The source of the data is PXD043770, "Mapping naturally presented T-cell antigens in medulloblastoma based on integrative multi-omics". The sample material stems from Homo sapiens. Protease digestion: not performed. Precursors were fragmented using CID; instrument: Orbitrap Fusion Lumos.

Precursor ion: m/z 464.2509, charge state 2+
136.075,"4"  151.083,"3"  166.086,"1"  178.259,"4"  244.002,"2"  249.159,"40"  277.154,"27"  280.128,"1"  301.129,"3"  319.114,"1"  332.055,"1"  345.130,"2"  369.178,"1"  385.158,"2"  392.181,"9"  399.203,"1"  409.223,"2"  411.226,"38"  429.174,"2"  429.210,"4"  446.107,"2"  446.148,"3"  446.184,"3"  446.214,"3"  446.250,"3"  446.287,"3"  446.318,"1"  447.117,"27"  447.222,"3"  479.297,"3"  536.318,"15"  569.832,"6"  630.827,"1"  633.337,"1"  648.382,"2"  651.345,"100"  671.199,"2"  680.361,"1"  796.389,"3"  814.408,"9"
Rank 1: IYDGPIHL (prob. 99%)
PTMs: none
Share of listed intensity explained: 61%
Taxon: Homo sapiens
Order taken from the database: P5-L8
Ions assigned:
y4	479.297
y5	536.318
y6	651.345
y7	814.408
b2	277.154
b3	392.181
y6-H2O	633.337
a2	249.159
imm. Y	136.075